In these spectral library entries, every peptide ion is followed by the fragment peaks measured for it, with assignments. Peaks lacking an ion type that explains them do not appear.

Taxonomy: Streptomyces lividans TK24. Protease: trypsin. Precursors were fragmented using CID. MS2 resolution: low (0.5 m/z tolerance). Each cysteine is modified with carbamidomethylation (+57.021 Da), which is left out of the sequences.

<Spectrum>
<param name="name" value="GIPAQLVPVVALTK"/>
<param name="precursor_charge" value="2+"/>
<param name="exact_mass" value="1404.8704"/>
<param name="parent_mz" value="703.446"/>
<x>250.40 580.55 618.69 630.45 727.68 826.77 939.76</x>
<intensity>15 29 100 13 87 81 45</intensity>
<ann>"b3-18" "b6" "y12^2+" "y6" "y7" "y8" "y9"</ann>
</Spectrum>
Probability correct: 95%

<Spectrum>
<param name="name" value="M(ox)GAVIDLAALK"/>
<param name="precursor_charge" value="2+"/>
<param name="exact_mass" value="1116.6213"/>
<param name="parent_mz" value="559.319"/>
<x>205.17 260.15 276.08 347.29 402.33 403.47 488.37 489.45 515.45 603.50 630.44 631.39 743.55 744.53 787.55 842.59 843.57 858.55 913.71 914.90 970.60</x>
<intensity>24 3 45 13 5 1 10 4 7 3 35 11 100 42 3 81 34 4 10 3 4</intensity>
<ann>"b2" "y2" "b3" "a4" "y4" "y4 iso1" "b5" "b5 iso1" "y5" "b6" "y6" "y6 iso1" "y7" "y7 iso1" "b8" "y8" "y8 iso1" "b9" "y9" "y9 iso1" "y10"</ann>
</Spectrum>
Probability correct: 99%